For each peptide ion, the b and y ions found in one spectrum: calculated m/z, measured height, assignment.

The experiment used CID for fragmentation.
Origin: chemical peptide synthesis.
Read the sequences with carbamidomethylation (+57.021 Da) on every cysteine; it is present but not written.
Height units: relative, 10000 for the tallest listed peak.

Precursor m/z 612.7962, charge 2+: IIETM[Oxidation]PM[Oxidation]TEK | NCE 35
227.175 | 2449 "b2"; 276.155 | 272 "y2";
311.149 | 32 "y5++"; 356.218 | 1136 "b3";
377.203 | 913 "y3"; 384.667 | 84 "y6++";
435.191 | 140 "y7++"; 457.266 | 945 "b4";
499.712 | 1959 "y8++"; 524.238 | 147 "y4";
556.254 | 1387 "y9++"; 604.301 | 7236 "b5";
621.291 | 8452 "y5"; 701.354 | 57 "b6";
768.327 | 2173 "y6"; 848.389 | 548 "b7";
869.374 | 4812 "y7"; 949.437 | 369 "b8";
998.417 | 10000 "y8"; 1078.479 | 535 "b9";
1111.501 | 280 "y9"

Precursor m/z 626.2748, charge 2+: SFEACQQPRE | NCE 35
235.108 | 1190 "b2"; 304.162 | 323 "y2";
329.169 | 11 "y5++"; 364.150 | 942 "b3";
401.214 | 10000 "y3"; 409.185 | 228 "y6++";
435.187 | 955 "b4"; 444.703 | 78 "y7++";
509.225 | 2410 "y8++"; 529.273 | 2915 "y4";
552.748 | 1722 "b9++"; 582.759 | 327 "y9++";
595.218 | 1177 "b5"; 657.331 | 2186 "y5";
723.277 | 1361 "b6"; 817.362 | 2781 "y6";
851.335 | 5278 "b7"; 888.399 | 3167 "y7";
948.388 | 310 "b8"; 1017.442 | 1686 "y8";
1104.489 | 30 "b9"

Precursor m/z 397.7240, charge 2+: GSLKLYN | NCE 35
133.061 | 3076 "y1"; 145.061 | 1376 "b2";
250.166 | 144 "b5++"; 258.145 | 497 "b3";
269.155 | 536 "y4++"; 296.124 | 1799 "y2";
325.697 | 2083 "y5++"; 331.697 | 578 "b6++";
369.213 | 1945 "y6++"; 386.240 | 786 "b4";
409.208 | 623 "y3"; 499.324 | 1920 "b5";
537.303 | 4182 "y4"; 650.387 | 5293 "y5";
662.387 | 10000 "b6"; 737.419 | 39 "y6"

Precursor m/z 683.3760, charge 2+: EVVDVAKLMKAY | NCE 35
229.118 | 952 "b2"; 253.118 | 917 "y2";
328.187 | 311 "b3"; 377.220 | 24 "y6++";
381.213 | 1678 "y3"; 443.214 | 1707 "b4";
462.273 | 769 "y8++"; 512.254 | 1038 "y4";
519.786 | 1058 "y9++"; 542.282 | 931 "b5";
557.320 | 433 "b10++"; 569.320 | 5532 "y10++";
592.839 | 10000 "b11++"; 613.319 | 807 "b6";
618.855 | 707 "y11++"; 625.338 | 1584 "y5";
741.414 | 224 "b7"; 753.433 | 1710 "y6";
824.470 | 3328 "y7"; 854.498 | 1170 "b8";
923.538 | 1396 "y8"; 985.539 | 2705 "b9";
1038.565 | 2461 "y9"; 1113.634 | 1086 "b10";
1137.634 | 1384 "y10"; 1184.671 | 1332 "b11";
1236.702 | 7 "y11"

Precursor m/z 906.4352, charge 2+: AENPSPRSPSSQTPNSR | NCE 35
262.151 | 33 "y2"; 315.130 | 27 "b3";
376.194 | 13 "y3"; 412.183 | 40 "b4";
420.204 | 7 "b8++"; 473.247 | 480 "y4";
487.239 | 9 "y9++"; 499.215 | 47 "b5";
512.246 | 12 "b10++"; 555.762 | 8 "b11++";
574.294 | 192 "y5"; 608.805 | 65 "y11++";
619.792 | 11 "b12++"; 657.331 | 513 "y12++";
670.315 | 50 "b13++"; 700.847 | 366 "y13++";
702.353 | 113 "y6"; 718.842 | 63 "b14++";
749.374 | 1388 "y14++"; 752.369 | 425 "b7";
775.863 | 155 "b15++"; 789.385 | 275 "y7";
806.395 | 10000 "y15++"; 819.379 | 13 "b16++";
839.401 | 273 "b8"; 870.917 | 77 "y16++";
876.417 | 312 "y8"; 936.453 | 41 "b9";
973.470 | 1152 "y9"; 1023.485 | 119 "b10";
1060.502 | 1138 "y10"; 1110.517 | 145 "b11";
1216.603 | 6 "y11"; 1238.576 | 356 "b12";
1313.656 | 46 "y12"; 1339.624 | 820 "b13";
1436.676 | 19 "b14"; 1497.740 | 3 "y14";
1550.719 | 70 "b15"; 1611.783 | 6 "y15";
1637.751 | 146 "b16"

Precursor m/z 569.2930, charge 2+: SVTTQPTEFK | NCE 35
187.108 | 1439 "b2"; 288.155 | 1111 "b3";
294.181 | 1290 "y2"; 311.166 | 50 "y5++";
375.195 | 416 "y6++"; 389.203 | 529 "b4";
423.224 | 504 "y3"; 425.719 | 152 "y7++";
476.243 | 10000 "y8++"; 517.262 | 3389 "b5";
524.271 | 340 "y4"; 525.777 | 583 "y9++";
614.314 | 129 "b6"; 621.324 | 9512 "y5";
715.362 | 305 "b7"; 749.383 | 2449 "y6";
844.405 | 982 "b8"; 850.430 | 2532 "y7";
951.478 | 7017 "y8"; 991.473 | 645 "b9"

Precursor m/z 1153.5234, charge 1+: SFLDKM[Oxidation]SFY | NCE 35
329.150 | 10 "y2"; 348.192 | 268 "b3";
416.182 | 208 "y3"; 463.219 | 1387 "b4";
563.217 | 372 "y4"; 591.314 | 1382 "b5";
691.312 | 1619 "y5"; 738.349 | 3765 "b6";
806.339 | 1345 "y6"; 825.381 | 1744 "b7";
919.423 | 1570 "y7"; 972.450 | 10000 "b8";
1066.491 | 106 "y8"

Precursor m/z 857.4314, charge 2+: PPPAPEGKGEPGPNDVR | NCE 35
274.187 | 1774 "y2"; 292.166 | 12 "b3";
363.203 | 691 "b4"; 389.214 | 56 "y3";
416.222 | 14 "b9++"; 442.217 | 30 "y8++";
460.255 | 48 "b5"; 480.743 | 15 "b10++";
503.257 | 34 "y4"; 529.269 | 18 "b11++";
534.775 | 39 "y10++"; 563.286 | 94 "y11++";
589.298 | 548 "b6"; 600.310 | 123 "y5";
606.306 | 8 "b13++"; 627.807 | 25 "y12++";
646.320 | 72 "b7"; 657.331 | 114 "y6";
663.328 | 63 "b14++"; 676.334 | 1823 "y13++";
711.852 | 268 "y14++"; 720.841 | 7 "b15++";
754.384 | 4260 "y7"; 760.379 | 4858 "y15++";
770.376 | 77 "b16++"; 774.414 | 848 "b8";
808.905 | 10000 "y16++"; 831.436 | 144 "b9";
883.427 | 123 "y8"; 940.448 | 1245 "y9";
960.479 | 2340 "b10"; 1057.531 | 39 "b11";
1068.543 | 206 "y10"; 1114.553 | 75 "b12";
1125.565 | 1124 "y11"; 1211.605 | 25 "b13";
1254.607 | 73 "y12"; 1325.648 | 73 "b14";
1351.660 | 1389 "y13"; 1422.697 | 195 "y14";
1440.675 | 2502 "b15"; 1519.750 | 1149 "y15";
1539.744 | 167 "b16"; 1616.803 | 32 "y16"